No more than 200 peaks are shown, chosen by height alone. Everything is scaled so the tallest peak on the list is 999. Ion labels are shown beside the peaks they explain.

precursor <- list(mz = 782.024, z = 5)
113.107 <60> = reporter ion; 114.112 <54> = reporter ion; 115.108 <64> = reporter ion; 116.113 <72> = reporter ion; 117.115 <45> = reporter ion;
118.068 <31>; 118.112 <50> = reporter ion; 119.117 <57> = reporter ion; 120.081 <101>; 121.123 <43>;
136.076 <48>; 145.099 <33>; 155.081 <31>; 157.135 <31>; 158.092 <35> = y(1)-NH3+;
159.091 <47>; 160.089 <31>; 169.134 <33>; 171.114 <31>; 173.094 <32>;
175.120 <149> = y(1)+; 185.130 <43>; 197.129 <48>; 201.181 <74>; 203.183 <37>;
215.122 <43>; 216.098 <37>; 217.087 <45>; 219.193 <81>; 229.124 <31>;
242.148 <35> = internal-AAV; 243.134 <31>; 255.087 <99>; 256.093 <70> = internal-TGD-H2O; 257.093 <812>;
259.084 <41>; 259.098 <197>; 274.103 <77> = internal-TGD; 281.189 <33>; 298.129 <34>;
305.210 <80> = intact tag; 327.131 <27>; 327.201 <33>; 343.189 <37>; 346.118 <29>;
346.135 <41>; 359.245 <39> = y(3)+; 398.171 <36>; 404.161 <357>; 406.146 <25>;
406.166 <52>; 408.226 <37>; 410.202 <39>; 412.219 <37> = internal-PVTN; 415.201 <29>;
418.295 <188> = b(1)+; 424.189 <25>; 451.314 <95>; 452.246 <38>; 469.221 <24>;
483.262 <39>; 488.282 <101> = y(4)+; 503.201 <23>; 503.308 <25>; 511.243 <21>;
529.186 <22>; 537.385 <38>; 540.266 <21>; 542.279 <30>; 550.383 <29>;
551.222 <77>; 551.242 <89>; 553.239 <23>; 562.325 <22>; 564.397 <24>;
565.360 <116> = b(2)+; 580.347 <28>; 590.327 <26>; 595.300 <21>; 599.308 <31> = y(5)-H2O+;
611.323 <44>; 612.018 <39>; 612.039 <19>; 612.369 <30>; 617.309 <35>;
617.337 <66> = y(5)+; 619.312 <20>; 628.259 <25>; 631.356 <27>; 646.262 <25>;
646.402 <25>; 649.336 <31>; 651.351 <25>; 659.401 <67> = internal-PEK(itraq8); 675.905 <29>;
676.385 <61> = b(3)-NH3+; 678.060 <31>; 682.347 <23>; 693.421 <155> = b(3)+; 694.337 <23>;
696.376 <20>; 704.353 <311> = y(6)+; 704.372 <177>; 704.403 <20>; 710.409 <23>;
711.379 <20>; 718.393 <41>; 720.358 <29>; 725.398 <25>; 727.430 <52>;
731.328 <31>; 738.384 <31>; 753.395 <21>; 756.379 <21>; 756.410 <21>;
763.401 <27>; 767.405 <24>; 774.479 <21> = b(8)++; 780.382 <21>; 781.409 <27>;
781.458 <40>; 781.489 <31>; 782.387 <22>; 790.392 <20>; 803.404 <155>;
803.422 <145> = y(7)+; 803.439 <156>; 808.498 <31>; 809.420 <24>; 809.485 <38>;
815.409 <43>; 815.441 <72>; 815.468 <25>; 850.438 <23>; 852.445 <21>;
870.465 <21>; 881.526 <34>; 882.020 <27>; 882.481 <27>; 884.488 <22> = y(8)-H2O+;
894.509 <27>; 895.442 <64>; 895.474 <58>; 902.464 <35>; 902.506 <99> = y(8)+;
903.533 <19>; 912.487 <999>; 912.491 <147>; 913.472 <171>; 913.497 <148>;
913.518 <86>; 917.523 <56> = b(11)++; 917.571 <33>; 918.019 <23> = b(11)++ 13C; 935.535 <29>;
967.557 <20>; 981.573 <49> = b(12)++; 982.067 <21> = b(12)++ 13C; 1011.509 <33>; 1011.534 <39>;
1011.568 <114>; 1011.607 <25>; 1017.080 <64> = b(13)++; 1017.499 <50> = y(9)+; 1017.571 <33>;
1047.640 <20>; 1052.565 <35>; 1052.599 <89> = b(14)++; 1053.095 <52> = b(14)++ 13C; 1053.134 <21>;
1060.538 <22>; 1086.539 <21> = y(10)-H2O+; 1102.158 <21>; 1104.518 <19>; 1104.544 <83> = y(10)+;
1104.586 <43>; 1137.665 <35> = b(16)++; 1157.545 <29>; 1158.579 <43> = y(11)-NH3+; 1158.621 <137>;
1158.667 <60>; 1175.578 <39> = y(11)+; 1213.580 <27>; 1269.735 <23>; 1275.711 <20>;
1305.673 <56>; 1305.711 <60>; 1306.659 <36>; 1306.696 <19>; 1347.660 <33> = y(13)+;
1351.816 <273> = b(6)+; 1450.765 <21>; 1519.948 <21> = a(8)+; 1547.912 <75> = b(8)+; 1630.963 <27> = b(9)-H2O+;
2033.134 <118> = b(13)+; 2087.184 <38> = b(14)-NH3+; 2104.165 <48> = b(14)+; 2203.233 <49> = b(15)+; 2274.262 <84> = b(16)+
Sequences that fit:
#1 (itraq8)-LFQPEK(itraq8)PVTNAQAAVALATGDASDVVSEELAR	near certain
Elemental formula: C157[13C]14H281N45[15N]2O56; Protein: SLH domain-containing protein (Ahy_B05g073956, A0A444YXI4); Protein positions: 613-644; Species: Arachis hypogaea; Observed mass: 3905.084 Da; Order not shown by the fragments: P4-K6, P7-V8, T9-A11, L17-T19, G20-D21, L30-A31

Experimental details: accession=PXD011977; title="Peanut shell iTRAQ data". Source organism: Arachis hypogaea. Experimental condition: run type: fraction series; material: shell; extract: high-pH reversed-phase peptide fraction; itraq channels: mixed treatment conditions. Protease: trypsin. The data come from TripleTOF 5600.